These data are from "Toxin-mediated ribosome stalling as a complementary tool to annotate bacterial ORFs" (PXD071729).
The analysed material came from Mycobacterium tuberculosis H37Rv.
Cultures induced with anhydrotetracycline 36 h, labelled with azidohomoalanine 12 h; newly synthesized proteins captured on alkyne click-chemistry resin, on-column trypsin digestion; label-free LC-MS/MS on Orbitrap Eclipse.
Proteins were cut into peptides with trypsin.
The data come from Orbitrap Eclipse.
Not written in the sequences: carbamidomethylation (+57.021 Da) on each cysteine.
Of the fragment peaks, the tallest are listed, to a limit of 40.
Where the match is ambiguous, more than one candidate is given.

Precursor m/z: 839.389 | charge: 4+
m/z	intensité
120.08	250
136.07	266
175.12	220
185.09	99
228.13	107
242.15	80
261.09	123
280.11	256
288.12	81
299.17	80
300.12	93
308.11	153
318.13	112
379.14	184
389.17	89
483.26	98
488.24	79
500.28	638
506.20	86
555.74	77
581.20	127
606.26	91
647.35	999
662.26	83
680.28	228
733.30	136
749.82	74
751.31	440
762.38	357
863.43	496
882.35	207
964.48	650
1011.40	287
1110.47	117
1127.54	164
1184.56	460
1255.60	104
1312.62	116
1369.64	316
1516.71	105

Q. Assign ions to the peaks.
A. y1+ +R (175.12), y4+ +PVE (500.28), y5+ +F (647.35), y6+ +D (762.38), y7+ +T (863.43), y8+ +T (964.48), y9+ +Y (1127.54), y10+ +G (1184.56), y11+ +A (1255.60), y12+ +G (1312.62), y13+ +G (1369.64), y14+ +F (1516.71), b2+ +CF (308.11), b3+ +A (379.14), b5+ +SD (581.20), b6+ +V (680.28), b7+ +A (751.31), b8+ +M (882.35), b9+ +E (1011.40), b10+ +V (1110.47), y4-NH3+ (483.26), b6-H2O+ (662.26), b7-H2O+ (733.30), a2+ (280.11), internal VQ (228.13), internal QL (242.15), internal ME (261.09), internal TDA (288.12), internal AVQ (299.17), internal TTD-H2O (300.12), internal TTD (318.13), internal TTDA (389.17), immonium F (120.08), immonium Y (136.07)

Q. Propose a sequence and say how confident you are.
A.
1) CFASDVAMEVTTDAVQLFGGAGYTTDFPVER - very high, 99%

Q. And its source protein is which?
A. Probable acyl-CoA dehydrogenase FadE25 (fadE25, P9WQG1), residues 331 to 361.

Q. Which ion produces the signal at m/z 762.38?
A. mz=762.38; ion=y6+; description=the last 6 residues (DFPVER), charge 1+

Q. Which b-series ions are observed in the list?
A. b2, b3, b5, b6, b7, b8, b9 and b10.

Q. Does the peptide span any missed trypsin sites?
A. None.